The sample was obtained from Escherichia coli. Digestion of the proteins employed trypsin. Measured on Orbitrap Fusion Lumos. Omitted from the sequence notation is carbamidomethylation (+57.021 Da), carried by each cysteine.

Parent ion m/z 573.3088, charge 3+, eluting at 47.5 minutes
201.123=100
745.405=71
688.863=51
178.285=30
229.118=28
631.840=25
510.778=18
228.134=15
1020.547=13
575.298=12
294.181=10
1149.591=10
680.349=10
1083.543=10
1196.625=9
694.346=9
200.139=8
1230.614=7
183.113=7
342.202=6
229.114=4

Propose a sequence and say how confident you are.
{"DLLNLEGVDRDLAFK": "99%"}

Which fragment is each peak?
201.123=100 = a2
745.405=71 = y13^2
688.863=51 = y12^2
178.285=30 = ?
229.118=28 = b2
631.840=25 = y11^2
510.778=18 = y9^2
228.134=15 = internal-LN
1020.547=13 = y9
575.298=12 = y10^2
294.181=10 = y2
1149.591=10 = y10
680.349=10 = ?
1083.543=10 = ?
1196.625=9 = ?
694.346=9 = ?
200.139=8 = internal-LN-CO
1230.614=7 = ?
183.113=7 = y3^2
342.202=6 = b3
229.114=4 = ?

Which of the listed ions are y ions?
y2, y3, y9, y10, y11, y12 and y13.